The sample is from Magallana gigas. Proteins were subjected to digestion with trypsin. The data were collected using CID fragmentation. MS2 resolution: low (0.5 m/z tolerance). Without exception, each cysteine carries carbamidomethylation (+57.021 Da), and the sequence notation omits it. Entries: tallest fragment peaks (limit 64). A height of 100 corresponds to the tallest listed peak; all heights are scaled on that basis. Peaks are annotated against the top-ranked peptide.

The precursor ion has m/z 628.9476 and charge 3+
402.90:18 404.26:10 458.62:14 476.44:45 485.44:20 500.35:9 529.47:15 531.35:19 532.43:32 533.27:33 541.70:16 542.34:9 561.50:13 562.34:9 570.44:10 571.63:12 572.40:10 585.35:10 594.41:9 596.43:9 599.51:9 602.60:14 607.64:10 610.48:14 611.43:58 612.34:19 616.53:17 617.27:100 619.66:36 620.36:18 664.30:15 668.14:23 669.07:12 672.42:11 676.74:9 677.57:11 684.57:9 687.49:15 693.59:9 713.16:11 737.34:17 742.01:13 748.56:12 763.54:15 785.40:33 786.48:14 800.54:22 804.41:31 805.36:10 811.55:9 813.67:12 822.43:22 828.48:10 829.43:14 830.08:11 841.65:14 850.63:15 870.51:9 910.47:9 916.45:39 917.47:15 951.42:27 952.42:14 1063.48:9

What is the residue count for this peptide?
Length: 15 residues.

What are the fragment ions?
404.26 = y3, 533.27 = y4, 664.30 = y5, 822.43 = y7, 485.44 = y8^2, 672.42 = b5, 785.40 = b6, 916.45 = b7, 1063.48 = b8, 532.43 = b8^2, 611.43 = b10^2, 676.74 = b11^2, 786.48 = b6+i, 917.47 = b7+i

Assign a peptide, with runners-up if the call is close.
VRWDDIMFGTMENDR 99%

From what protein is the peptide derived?
Guanylate cyclase (CGI_10024000, K1QPS4), residues 474 to 488 (shared; other genes: 2).

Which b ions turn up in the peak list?
b5, b6, b7, b8, b10 and b11.